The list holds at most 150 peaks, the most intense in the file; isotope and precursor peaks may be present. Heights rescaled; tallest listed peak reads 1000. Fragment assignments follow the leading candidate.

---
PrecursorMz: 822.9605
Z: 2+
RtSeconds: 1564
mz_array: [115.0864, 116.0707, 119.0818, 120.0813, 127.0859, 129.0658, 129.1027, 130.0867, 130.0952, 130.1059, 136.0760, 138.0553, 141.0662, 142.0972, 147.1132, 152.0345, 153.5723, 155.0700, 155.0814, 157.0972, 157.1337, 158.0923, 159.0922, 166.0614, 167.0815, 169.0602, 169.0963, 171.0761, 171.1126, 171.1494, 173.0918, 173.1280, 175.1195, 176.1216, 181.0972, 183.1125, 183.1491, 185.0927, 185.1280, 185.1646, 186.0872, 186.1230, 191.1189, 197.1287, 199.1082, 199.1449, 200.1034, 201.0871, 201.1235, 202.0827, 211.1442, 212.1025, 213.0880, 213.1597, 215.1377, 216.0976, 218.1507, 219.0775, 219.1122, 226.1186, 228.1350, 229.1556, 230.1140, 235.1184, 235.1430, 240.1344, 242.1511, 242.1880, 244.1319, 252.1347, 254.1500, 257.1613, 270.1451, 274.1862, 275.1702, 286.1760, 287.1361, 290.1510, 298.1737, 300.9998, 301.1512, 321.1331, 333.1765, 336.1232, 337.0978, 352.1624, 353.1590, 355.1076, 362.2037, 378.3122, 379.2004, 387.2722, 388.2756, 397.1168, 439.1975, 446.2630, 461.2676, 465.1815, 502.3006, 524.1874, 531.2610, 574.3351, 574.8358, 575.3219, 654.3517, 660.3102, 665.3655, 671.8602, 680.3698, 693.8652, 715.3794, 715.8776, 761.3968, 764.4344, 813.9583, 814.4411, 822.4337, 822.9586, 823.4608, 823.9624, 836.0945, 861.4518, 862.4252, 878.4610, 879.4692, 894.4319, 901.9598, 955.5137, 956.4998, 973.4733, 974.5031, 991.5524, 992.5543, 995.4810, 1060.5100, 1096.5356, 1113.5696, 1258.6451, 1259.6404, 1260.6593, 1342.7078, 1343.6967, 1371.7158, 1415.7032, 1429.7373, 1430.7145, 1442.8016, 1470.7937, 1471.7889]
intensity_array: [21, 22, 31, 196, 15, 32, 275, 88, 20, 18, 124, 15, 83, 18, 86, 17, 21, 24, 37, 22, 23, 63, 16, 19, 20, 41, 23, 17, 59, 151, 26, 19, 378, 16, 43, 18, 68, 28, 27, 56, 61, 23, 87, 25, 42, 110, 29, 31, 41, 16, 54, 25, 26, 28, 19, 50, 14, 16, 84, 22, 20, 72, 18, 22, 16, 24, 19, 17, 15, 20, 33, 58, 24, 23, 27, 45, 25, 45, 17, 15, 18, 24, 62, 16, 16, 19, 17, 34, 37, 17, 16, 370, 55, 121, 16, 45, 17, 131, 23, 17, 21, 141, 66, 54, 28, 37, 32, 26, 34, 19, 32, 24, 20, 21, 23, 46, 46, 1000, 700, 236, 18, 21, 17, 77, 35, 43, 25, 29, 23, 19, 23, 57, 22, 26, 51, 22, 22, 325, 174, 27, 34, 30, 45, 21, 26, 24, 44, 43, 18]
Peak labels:
* 175.1195 = y1
* 274.1862 = y2
* 387.2722 = y3
* 502.3006 = y4
* 665.3655 = y5
* 764.4344 = y6
* 878.4610 = y7
* 991.5524 = y8
* 574.3351 = y9++
* 680.3698 = y11++
* 199.1449 = b2
* 286.1760 = b3
* 654.3517 = b6
* 1258.6451 = b11
* 1371.7158 = b12
* 1470.7937 = b13
* 158.0923 = y1-NH3
* 257.1613 = y2-NH3
* 861.4518 = y7-NH3
* 1342.7078 = y11-NH3
* 671.8602 = y11-NH3++
* 1429.7373 = y12-NH3
* 715.3794 = y12-NH3++
* 171.1494 = a2
* 1442.8016 = a13
* 813.9583 = p-H2O++
* 814.4411 = p-NH3++
* 822.9586 = p++
* 157.0972 = SP-CO internal
* 167.0815 = SP-H2O internal
* 185.0927 = SP internal
* 185.1646 = IV-CO internal
* 213.0880 = PD internal
* 213.1597 = IV internal
* 228.1350 = LN internal
* 136.0760 = Imm-Y
* 176.1216 = y1 isotope
* 388.2756 = y3 isotope
* 574.8358 = y9++ isotope
* 715.8776 = y12-NH3++ isotope
* 823.4608 = p++ isotope
* 823.9624 = p++ 2nd isotope
* 879.4692 = y7 isotope
* 992.5543 = y8 isotope
* 1259.6404 = b11 isotope
* 1471.7889 = b13 isotope
Best match: VVSPDRLNVYDIVR - 99%
PTMs: none | Chemical formula: C73H121N21O22 | Error: +4.2 ppm | Cleavages seen: 11 of 13 | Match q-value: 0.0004 | Measured neutral mass: 1643.906 Da | Stretches of unproven order: P4-D5

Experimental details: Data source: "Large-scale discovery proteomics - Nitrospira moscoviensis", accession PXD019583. Organism: Nitrospira moscoviensis. The protease here was trypsin. Spectrometer: Q Exactive.